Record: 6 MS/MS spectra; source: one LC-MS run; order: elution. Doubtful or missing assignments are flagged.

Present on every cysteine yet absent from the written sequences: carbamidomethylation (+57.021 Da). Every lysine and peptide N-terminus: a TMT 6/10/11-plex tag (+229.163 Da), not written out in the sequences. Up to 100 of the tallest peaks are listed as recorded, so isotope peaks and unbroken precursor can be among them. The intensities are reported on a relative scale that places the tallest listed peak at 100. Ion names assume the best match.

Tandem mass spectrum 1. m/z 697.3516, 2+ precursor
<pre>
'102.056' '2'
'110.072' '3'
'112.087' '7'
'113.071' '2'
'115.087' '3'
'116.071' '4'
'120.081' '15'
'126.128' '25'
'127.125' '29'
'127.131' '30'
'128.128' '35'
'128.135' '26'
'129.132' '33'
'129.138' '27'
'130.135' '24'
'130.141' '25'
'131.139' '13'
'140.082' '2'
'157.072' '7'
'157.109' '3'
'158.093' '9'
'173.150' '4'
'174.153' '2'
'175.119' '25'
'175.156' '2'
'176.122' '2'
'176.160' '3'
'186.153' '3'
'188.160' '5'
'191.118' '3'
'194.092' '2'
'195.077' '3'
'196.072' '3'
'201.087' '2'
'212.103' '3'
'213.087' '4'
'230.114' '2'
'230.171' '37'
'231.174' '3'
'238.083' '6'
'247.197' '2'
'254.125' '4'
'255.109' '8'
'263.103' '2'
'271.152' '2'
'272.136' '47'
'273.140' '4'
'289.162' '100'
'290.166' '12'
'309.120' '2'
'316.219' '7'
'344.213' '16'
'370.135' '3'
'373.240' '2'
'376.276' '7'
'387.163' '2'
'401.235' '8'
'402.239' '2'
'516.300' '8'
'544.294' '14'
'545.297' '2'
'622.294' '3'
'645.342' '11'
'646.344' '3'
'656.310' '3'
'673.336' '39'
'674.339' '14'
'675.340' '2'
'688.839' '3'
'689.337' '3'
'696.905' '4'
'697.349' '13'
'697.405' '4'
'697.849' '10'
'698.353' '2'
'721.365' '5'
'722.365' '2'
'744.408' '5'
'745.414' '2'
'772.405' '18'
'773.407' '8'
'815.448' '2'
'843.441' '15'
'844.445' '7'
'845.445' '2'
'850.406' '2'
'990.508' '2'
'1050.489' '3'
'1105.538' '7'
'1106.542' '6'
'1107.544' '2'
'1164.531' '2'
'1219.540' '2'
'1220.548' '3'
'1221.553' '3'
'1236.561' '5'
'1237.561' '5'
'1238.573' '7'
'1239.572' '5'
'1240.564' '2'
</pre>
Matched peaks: 102.056 (imm. E), 112.087 (imm. R-NH3), 120.081 (imm. F), 126.128 (reporter), 127.125 (reporter), 127.131 (reporter), 128.128 (reporter), 128.135 (reporter), 129.132 (reporter), 129.138 (reporter), 130.135 (reporter), 130.141 (reporter), 131.139 (reporter), 157.109 (y1-H2O), 158.093 (y1-NH3), 175.119 (y1), 176.122 (y1 iso1), 201.087 (GE(me) internal), 230.171 (whole tag), 231.174 (whole tag iso1), 263.103 (FD internal), 271.152 (y2-H2O), 272.136 (y2-NH3), 273.140 (y2-NH3 iso1), 289.162 (y2), 290.166 (y2 iso1), 316.219 (a1), 344.213 (b1), 373.240 (a2), 387.163 (y3-NH3), 401.235 (b2), 402.239 (b2 iso1), 516.300 (a3), 544.294 (b3), 545.297 (b3 iso1), 622.294 (y5), 645.342 (a4), 646.344 (a4 iso1), 656.310 (b4-NH3), 673.336 (b4), 674.339 (b4 iso1), 675.340 (b4 iso2), 688.839 (parent-NH3^2), 689.337 (parent-NH3^2 iso1), 697.349 (parent^2), 697.849 (parent^2 iso1), 698.353 (parent^2 iso2), 721.365 (y6), 722.365 (y6 iso1), 744.408 (a5), 745.414 (a5 iso1), 772.405 (b5), 773.407 (b5 iso1), 815.448 (a6), 843.441 (b6), 844.445 (b6 iso1), 845.445 (b6 iso2), 850.406 (y7), 990.508 (b7), 1050.489 (y9), 1105.538 (b8), 1106.542 (b8 iso1), 1107.544 (b8 iso2)
Best match: NGE(me)EVAFDNR [strong, 90%]
Modifications: methylation on E3; Calculated mass: 1392.6836 Da; Precursor error: +3.6 ppm; Share of listed intensity explained: 86%; Bond coverage: 9 of 9; Protein match: Titin (Ttn, A2ASS6)

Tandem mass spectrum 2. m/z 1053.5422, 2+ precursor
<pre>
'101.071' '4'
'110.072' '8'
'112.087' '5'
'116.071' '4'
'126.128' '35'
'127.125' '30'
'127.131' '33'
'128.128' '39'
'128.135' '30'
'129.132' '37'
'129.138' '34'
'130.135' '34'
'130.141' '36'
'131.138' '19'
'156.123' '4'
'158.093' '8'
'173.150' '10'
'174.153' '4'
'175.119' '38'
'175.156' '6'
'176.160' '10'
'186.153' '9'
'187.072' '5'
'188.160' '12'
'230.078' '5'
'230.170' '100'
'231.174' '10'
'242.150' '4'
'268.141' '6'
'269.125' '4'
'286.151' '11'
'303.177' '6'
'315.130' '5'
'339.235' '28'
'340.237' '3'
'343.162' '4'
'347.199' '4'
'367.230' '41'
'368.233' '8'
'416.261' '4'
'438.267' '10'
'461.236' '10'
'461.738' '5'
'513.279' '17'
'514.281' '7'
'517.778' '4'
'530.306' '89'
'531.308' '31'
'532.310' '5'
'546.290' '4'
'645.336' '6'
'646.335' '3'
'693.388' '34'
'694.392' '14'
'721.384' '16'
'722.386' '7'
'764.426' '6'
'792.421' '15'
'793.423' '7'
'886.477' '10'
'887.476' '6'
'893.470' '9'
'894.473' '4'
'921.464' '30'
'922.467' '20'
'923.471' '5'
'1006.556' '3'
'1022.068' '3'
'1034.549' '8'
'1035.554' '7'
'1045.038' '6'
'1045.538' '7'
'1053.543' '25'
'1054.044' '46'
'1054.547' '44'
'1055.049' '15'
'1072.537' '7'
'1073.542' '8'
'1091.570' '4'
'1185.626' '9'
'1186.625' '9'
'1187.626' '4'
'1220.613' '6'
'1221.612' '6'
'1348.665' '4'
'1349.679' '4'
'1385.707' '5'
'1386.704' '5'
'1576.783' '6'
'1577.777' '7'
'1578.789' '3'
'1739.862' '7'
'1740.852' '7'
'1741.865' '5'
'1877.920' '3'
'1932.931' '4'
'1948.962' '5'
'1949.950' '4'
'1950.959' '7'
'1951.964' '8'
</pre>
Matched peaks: 101.071 (imm. Q), 110.072 (imm. H), 112.087 (imm. R-NH3), 126.128 (reporter), 127.125 (reporter), 127.131 (reporter), 128.128 (reporter), 128.135 (reporter), 129.132 (reporter), 129.138 (reporter), 130.135 (reporter), 130.141 (reporter), 131.138 (reporter), 158.093 (y1-NH3), 175.119 (y1), 187.072 (GE internal), 230.078 (DN internal), 230.170 (whole tag), 231.174 (whole tag iso1), 242.150 (QI internal), 286.151 (y2-NH3), 303.177 (y2), 315.130 (GEQ internal), 339.235 (a1), 340.237 (a1 iso1), 343.162 (IDN internal), 367.230 (b1), 368.233 (b1 iso1), 416.261 (y3), 438.267 (b2), 513.279 (y4-NH3), 514.281 (y4-NH3 iso1), 517.778 (b8^2), 530.306 (y4), 531.308 (y4 iso1), 532.310 (y4 iso2), 546.290 (b9^2), 645.336 (y5), 646.335 (y5 iso1), 693.388 (a5), 694.392 (a5 iso1), 721.384 (b5), 722.386 (b5 iso1), 764.426 (a6), 792.421 (b6), 793.423 (b6 iso1), 886.477 (y7), 887.476 (y7 iso1), 893.470 (a7), 894.473 (a7 iso1), 921.464 (b7), 922.467 (b7 iso1), 923.471 (b7 iso2), 1006.556 (a8), 1034.549 (b8), 1035.554 (b8 iso1), 1045.038 (parent-NH3^2), 1045.538 (parent-NH3^2 iso1), 1053.543 (parent^2), 1054.044 (parent^2 iso1), 1054.547 (parent^2 iso2), 1055.049 (parent^2 iso3), 1072.537 (y9), 1073.542 (y9 iso1), 1091.570 (b9), 1185.626 (y10), 1186.625 (y10 iso1), 1187.626 (y10 iso2), 1220.613 (b10), 1221.612 (b10 iso1), 1348.665 (b11), 1349.679 (b11 iso1), 1385.707 (y12), 1386.704 (y12 iso1), 1576.783 (b13), 1577.777 (b13 iso1), 1578.789 (b13 iso2), 1739.862 (y16), 1740.852 (y16 iso1), 1741.865 (y16 iso2)
Best match: HAD(-h2o)SVAELGEQIDNLQR [moderate, 75%] / HADS(-h2o)VAELGEQIDNLQR [very weak, 15%]
The site of the modification is ambiguous.

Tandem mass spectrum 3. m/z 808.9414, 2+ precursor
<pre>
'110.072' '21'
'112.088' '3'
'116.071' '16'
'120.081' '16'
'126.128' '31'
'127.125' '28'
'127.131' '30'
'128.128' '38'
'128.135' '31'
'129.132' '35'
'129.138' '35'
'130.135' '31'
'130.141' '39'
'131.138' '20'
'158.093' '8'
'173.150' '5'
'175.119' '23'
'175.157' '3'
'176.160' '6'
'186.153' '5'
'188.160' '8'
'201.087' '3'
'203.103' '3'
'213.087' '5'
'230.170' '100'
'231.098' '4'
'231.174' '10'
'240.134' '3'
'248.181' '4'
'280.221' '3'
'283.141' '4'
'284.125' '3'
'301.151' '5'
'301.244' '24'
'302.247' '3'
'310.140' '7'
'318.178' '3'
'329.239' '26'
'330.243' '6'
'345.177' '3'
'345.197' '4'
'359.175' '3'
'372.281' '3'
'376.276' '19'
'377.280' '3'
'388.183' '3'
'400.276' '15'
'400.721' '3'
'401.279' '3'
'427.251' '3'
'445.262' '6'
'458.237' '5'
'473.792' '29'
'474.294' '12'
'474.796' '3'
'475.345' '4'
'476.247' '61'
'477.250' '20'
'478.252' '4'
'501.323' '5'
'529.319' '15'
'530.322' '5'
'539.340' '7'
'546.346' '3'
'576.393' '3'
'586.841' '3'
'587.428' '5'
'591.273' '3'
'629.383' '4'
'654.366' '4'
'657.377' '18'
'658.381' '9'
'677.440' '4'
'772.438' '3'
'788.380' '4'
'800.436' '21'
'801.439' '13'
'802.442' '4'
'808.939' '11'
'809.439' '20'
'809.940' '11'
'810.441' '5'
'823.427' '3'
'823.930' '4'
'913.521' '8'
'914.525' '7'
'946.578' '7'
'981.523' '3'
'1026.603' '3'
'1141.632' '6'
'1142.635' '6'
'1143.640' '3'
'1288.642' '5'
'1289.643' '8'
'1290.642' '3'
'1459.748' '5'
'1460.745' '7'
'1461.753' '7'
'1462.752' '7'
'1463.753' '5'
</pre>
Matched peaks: 112.088 (imm. R-NH3), 126.128 (reporter), 127.125 (reporter), 127.131 (reporter), 128.128 (reporter), 128.135 (reporter), 129.132 (reporter), 129.138 (reporter), 130.135 (reporter), 130.141 (reporter), 131.138 (reporter), 158.093 (y1-NH3), 175.119 (y1), 230.170 (whole tag), 231.174 (whole tag iso1), 301.151 (y2-NH3), 301.244 (a1), 302.247 (a1 iso1), 318.178 (y2), 329.239 (b1), 330.243 (b1 iso1), 372.281 (a2), 388.183 (y3-NH3), 400.276 (b2), 401.279 (b2 iso1), 458.237 (y4-H2O), 476.247 (y4), 477.250 (y4 iso1), 478.252 (y4 iso2), 501.323 (a3), 529.319 (b3), 530.322 (b3 iso1), 591.273 (y5), 629.383 (a4), 657.377 (b4), 658.381 (b4 iso1), 772.438 (a5), 800.436 (b5), 801.439 (b5 iso1), 802.442 (b5 iso2), 808.939 (parent^2), 809.439 (parent^2 iso1), 809.940 (parent^2 iso2), 810.441 (parent^2 iso3), 913.521 (b6), 914.525 (b6 iso1), 1026.603 (b7), 1141.632 (b8), 1142.635 (b8 iso1), 1143.640 (b8 iso2), 1288.642 (y11), 1289.643 (y11 iso1), 1290.642 (y11 iso2)
Best match: VAEQE(me)LLDASE(me)R [strong, 90%]
Modifications: methylation on E5 and methylation on E11; Calculated mass: 1615.8620 Da; Precursor error: +3.9 ppm; Share of listed intensity explained: 74%; Bond coverage: 10 of 11; Protein match: Myosin-4 (Myh4, Q5SX39)

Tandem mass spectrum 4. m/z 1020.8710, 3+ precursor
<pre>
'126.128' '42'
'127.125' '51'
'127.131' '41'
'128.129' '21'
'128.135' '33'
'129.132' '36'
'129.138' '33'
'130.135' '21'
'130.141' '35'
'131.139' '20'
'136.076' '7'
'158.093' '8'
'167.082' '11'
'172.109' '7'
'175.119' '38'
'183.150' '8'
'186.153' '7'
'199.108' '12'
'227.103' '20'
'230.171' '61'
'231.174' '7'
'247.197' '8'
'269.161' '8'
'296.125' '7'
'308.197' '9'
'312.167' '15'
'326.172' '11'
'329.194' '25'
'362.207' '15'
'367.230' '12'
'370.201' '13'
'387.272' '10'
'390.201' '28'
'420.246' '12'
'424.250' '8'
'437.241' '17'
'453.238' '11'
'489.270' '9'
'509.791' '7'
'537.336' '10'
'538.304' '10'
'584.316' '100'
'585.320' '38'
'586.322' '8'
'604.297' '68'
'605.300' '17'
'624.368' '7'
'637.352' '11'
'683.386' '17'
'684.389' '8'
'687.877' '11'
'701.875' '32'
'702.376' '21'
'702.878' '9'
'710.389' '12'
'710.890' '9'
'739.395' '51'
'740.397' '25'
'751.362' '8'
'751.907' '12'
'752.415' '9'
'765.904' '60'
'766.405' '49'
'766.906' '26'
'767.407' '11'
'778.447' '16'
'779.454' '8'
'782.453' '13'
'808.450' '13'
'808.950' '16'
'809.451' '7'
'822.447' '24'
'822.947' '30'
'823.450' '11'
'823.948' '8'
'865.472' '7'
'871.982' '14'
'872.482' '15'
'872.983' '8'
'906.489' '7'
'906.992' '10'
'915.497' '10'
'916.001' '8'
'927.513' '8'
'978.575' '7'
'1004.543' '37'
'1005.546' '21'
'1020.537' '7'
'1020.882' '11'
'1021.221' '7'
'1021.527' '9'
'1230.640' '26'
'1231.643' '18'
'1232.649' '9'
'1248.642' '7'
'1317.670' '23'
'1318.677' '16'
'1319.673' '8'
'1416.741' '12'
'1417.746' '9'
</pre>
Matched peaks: 126.128 (reporter), 127.125 (reporter), 127.131 (reporter), 128.129 (reporter), 128.135 (reporter), 129.132 (reporter), 129.138 (reporter), 130.135 (reporter), 130.141 (reporter), 131.139 (reporter), 136.076 (imm. Y), 158.093 (y1-NH3), 175.119 (y1), 199.108 (PT internal), 227.103 (PE internal), 230.171 (whole tag), 231.174 (whole tag iso1), 326.172 (PEV internal), 362.207 (a1), 387.272 (y3), 390.201 (b1), 489.270 (b2), 509.791 (b5^2), 538.304 (b6^2), 604.297 (b3), 605.300 (b3 iso1), 637.352 (b8^2), 701.875 (b9^2), 702.376 (b9^2 iso1), 702.878 (b9^2 iso2), 765.904 (b10^2), 766.405 (b10^2 iso1), 766.906 (b10^2 iso2), 767.407 (b10^2 iso3), 778.447 (y6), 779.454 (y6 iso1), 822.447 (b11^2), 822.947 (b11^2 iso1), 823.450 (b11^2 iso2), 823.948 (b11^2 iso3), 871.982 (b12^2), 872.482 (b12^2 iso1), 872.983 (b12^2 iso2), 906.489 (b13-H2O^2), 906.992 (b13-NH3^2), 915.497 (b13^2), 916.001 (b13^2 iso1), 1004.543 (y8), 1005.546 (y8 iso1), 1020.537 (parent^3), 1230.640 (y10), 1231.643 (y10 iso1), 1232.649 (y10 iso2), 1317.670 (y11), 1318.677 (y11 iso1), 1319.673 (y11 iso2), 1416.741 (y12), 1417.746 (y12 iso1)
Best match: CVDGKGPTEQLVSPEPEVYEIVR as its M+1 isotope [strong, 90%]
Modifications: only the fixed ones; Calculated mass: 3058.6051 Da; Share of listed intensity explained: 67%; Bond coverage: 15 of 22; Protein match: Protein phosphatase 1B (Ppm1b, P36993)

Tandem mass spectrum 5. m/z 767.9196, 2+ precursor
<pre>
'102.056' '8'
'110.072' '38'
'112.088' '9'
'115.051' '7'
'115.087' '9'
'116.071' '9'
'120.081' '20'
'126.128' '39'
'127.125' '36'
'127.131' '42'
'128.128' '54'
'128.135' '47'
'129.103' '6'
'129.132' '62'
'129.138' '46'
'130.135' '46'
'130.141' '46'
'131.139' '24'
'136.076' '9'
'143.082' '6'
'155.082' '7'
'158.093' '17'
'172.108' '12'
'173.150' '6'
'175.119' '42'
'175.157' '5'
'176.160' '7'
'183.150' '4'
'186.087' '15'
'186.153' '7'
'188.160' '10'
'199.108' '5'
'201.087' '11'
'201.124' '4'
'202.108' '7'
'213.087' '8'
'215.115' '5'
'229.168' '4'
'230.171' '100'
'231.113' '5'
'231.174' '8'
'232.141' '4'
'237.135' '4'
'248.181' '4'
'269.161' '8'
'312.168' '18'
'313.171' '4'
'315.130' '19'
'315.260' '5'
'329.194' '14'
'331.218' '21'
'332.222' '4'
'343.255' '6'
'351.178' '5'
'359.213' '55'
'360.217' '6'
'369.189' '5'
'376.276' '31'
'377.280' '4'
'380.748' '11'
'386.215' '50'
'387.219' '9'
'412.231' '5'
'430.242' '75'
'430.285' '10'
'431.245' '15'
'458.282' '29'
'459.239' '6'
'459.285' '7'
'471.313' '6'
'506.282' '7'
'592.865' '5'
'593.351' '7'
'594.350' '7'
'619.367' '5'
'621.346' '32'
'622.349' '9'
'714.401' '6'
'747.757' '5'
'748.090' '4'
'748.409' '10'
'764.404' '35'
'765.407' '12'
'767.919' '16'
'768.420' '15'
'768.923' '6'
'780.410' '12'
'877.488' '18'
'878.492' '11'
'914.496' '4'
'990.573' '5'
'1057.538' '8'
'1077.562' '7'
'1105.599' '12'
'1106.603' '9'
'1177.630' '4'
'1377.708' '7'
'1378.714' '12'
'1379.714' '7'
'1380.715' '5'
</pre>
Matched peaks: 102.056 (imm. E), 112.088 (imm. R-NH3), 126.128 (reporter), 127.125 (reporter), 127.131 (reporter), 128.128 (reporter), 128.135 (reporter), 129.132 (reporter), 129.138 (reporter), 130.135 (reporter), 130.141 (reporter), 131.139 (reporter), 136.076 (imm. Y), 155.082 (PG internal), 158.093 (y1-NH3), 175.119 (y1), 199.108 (TP internal), 215.115 (y2-NH3), 230.171 (whole tag), 231.174 (whole tag iso1), 232.141 (y2), 312.168 (y3-NH3), 313.171 (y3-NH3 iso1), 329.194 (y3), 331.218 (a1), 332.222 (a1 iso1), 359.213 (b1), 360.217 (b1 iso1), 412.231 (y4-H2O), 430.242 (y4), 430.285 (a2), 431.245 (y4 iso1), 458.282 (b2), 459.285 (b2 iso1), 593.351 (a3), 621.346 (b3), 622.349 (b3 iso1), 764.404 (b4), 765.407 (b4 iso1), 767.919 (parent^2), 768.420 (parent^2 iso1), 768.923 (parent^2 iso2), 877.488 (b5), 878.492 (b5 iso1), 914.496 (y8), 990.573 (b6), 1077.562 (y9), 1105.599 (b7), 1106.603 (b7 iso1)
Best match: EVYE(me)LLDTPGR [strong, 90%]
Modifications: methylation on E4; Calculated mass: 1533.8242 Da; Precursor error: +0.3 ppm; Share of listed intensity explained: 70%; Bond coverage: 10 of 10; Protein match: Bifunctional phosphoribosylaminoimidazole carboxylase/phosphoribosylaminoimidazole succinocarboxamide synthetase (Paics, Q9DCL9)

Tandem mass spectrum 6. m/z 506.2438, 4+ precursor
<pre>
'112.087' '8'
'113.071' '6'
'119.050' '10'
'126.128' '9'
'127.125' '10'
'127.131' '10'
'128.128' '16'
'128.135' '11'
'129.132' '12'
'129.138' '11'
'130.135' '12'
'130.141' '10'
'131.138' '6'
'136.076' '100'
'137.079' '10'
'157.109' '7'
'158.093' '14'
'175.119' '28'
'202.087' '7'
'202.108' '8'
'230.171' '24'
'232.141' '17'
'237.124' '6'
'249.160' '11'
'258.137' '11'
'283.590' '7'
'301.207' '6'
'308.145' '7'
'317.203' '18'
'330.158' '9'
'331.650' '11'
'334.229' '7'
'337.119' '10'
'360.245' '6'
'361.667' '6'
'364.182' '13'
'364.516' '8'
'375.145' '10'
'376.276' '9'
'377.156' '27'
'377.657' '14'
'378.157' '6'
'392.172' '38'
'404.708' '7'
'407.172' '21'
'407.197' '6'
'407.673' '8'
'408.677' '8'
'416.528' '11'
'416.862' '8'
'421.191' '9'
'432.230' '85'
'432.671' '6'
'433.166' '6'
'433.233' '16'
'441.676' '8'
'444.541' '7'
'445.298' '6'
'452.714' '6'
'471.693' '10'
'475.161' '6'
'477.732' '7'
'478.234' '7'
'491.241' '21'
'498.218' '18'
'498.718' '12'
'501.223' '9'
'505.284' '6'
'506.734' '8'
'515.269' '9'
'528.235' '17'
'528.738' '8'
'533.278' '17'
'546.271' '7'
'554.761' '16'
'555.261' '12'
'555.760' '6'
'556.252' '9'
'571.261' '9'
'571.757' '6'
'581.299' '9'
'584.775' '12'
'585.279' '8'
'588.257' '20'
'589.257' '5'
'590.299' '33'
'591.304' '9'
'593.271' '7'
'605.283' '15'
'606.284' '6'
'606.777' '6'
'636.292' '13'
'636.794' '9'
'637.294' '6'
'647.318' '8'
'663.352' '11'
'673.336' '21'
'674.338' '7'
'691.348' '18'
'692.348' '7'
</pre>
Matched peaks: 112.087 (imm. R-NH3), 126.128 (reporter), 127.125 (reporter), 127.131 (reporter), 128.128 (reporter), 128.135 (reporter), 129.132 (reporter), 129.138 (reporter), 130.135 (reporter), 130.141 (reporter), 131.138 (reporter), 136.076 (imm. Y), 137.079 (imm. Y iso1), 157.109 (y1-H2O), 158.093 (y1-NH3), 175.119 (y1), 230.171 (whole tag), 232.141 (y2), 317.203 (b1), 375.145 (y3-NH3), 392.172 (y3), 432.230 (b2), 433.233 (b2 iso1), 471.693 (y8^2), 491.241 (y4), 515.269 (b3-H2O), 528.235 (y9^2), 528.738 (y9^2 iso1), 533.278 (b3), 584.775 (y10^2), 585.279 (y10^2 iso1), 588.257 (y5-NH3), 589.257 (y5-NH3 iso1), 590.299 (b4), 591.304 (b4 iso1), 605.283 (y5), 606.284 (y5 iso1), 663.352 (a5), 673.336 (b5-H2O), 674.338 (b5-H2O iso1), 691.348 (b5), 692.348 (b5 iso1)
Best match: SDTGTYIIEAVNVCGR, carrying a calcium ion in place of two protons (+37.947 Da) at an undetermined site [strong, 90%]
Protein match: Titin (Ttn, A2ASS6)

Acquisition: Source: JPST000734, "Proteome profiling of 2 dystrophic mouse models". The material is from Mus musculus. Conditions of this sample: strain: C57BL/6 background; material: tibialis anterior muscle; health: mixed: healthy and Duchenne muscular dystrophy models; multiplexed genotypes: wild type, mdx, mdx52 (3 mice each); fraction: IEF fraction 33. Cleavage enzyme: trypsin. Recorded with HCD fragmentation (instrument: Q Exactive).